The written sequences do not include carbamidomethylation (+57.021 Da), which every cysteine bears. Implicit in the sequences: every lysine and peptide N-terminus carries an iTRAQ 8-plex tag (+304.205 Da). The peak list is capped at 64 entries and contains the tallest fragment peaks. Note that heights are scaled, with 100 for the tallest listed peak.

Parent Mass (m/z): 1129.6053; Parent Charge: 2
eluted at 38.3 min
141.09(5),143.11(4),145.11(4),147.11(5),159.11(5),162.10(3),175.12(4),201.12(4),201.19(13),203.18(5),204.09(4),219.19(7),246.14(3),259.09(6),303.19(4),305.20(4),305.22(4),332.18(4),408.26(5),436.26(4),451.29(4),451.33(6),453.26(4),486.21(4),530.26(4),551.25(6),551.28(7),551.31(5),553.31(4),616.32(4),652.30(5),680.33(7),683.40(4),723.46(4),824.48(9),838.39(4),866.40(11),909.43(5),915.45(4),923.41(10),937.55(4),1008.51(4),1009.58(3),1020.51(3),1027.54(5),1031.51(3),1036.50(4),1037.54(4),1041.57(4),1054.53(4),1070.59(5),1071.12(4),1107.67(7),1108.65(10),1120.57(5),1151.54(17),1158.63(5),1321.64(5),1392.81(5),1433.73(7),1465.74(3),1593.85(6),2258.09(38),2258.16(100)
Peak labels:
mz,ion
824.48,y5
937.55,y6 +L
1107.67,y8 +VA
1392.81,y11 +GID
551.28,b2 +MD
680.33,b3 +E
866.40,b4 +W
923.41,b5 +G
1036.50,b6 +I
1151.54,b7 +D
1321.64,b9 +VA
408.26,a1
1008.51,a6
1120.57,precursor-H2O²⁺
Suggested sequence: MDEWGIDVALTGSQK
P(correct): 0.99
Other candidates: n/a
Modifications: only the fixed ones; Formula: C85[13C]14H160N24[15N]2O31S; Share of listed intensity explained: 22%; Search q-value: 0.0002; Order taken from the database: M1-D2, V8-A9, T11-K15

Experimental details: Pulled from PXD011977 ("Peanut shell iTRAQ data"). The sample was sourced from Arachis hypogaea. Sample details: run type: fraction series; material: shell; extract: high-pH reversed-phase peptide fraction; itraq channels: mixed treatment conditions. Proteins were subjected to digestion with trypsin. The instrument was TripleTOF 5600.